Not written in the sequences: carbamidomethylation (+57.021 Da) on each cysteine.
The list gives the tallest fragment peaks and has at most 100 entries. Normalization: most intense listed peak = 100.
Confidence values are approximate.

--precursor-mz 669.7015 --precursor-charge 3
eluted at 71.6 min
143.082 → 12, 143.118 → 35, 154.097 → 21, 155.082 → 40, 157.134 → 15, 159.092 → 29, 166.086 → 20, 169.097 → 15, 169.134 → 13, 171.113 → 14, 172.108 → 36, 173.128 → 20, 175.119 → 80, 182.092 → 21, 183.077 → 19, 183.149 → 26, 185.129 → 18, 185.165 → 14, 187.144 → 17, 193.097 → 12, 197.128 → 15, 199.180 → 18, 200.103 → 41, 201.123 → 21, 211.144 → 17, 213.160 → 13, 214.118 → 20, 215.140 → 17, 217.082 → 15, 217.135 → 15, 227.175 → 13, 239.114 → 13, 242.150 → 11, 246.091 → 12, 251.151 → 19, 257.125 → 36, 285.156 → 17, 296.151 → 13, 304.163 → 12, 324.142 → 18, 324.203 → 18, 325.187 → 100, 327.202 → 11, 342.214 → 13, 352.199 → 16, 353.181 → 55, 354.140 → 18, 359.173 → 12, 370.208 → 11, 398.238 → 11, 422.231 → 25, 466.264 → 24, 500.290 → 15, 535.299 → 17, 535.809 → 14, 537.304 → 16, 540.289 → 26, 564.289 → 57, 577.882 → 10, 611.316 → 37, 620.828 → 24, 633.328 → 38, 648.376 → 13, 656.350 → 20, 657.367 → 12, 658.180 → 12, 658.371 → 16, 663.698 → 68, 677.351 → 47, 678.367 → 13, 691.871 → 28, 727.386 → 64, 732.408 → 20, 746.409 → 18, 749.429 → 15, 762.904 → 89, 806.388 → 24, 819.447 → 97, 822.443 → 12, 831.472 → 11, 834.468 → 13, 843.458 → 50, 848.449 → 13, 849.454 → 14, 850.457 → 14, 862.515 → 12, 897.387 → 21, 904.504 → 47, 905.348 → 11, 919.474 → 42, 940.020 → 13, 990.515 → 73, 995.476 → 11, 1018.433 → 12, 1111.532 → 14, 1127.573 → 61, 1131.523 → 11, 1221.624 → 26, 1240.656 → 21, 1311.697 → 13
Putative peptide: QAGILAAAALHALEHHVER, near certain, 99%
Mods: none | Formula: C88H143N29O25 | Mass error: +0.8 ppm | Intensity explained: 62% | Cleavages seen: 17 of 18 | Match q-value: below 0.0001 | Protein match: L-allo-threonine aldolase (MXAN_1432, Q1DCD4) | Position in protein: 234-252 | Neutral mass: 2006.083 Da
Interpreted peaks: 819.447: y15++ | 762.904: y14++ | 175.119: y1 | 990.515: y8 | 663.698: precursor-H2O+++ | 727.386: y13++ | 1127.573: y9 | 564.289: y9++ | 353.181: b4-NH3 | 843.458: b17-H2O++ | 904.504: y17++ | 677.351: y5 | 919.474: y7 | 200.103: b2 | 172.108: a2 | 257.125: b3 | 143.118: internal GI-CO | 691.871: y12++ | 540.289: y4 | 466.264: b5-NH3 | 806.388: y6 | 620.828: y10++ | 1240.656: y10 | 182.092: b2-H2O | 214.118: internal AAA | 656.350: y11++ | 251.151: internal LH | 183.077: b2-NH3 | 185.129: internal LA | 199.180: internal IL-CO | 285.156: internal AAAA | 352.199: b4-H2O | 537.304: b6-NH3 | 749.429: b9-H2O | 500.290: b11-H2O++ | 157.134: internal LA-CO | 171.113: internal GI | 535.809: b12-H2O++ | 239.114: b3-H2O | 1311.697: y11 | 342.214: a4 | 940.020: y18++ | 227.175: internal IL | 304.163: y2 | 862.515: b10-H2O | 143.082: internal AA | 657.367: b14-NH3++ | 327.202: internal LAAA | 370.208: b4 | 242.150: internal AGI

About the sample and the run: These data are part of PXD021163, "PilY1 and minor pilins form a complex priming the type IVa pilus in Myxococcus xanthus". The biological material was derived from Myxococcus xanthus DK 1622. Conditions of this sample: strain: DK1622 derivative. Proteins were digested with trypsin. Instrument = Q Exactive.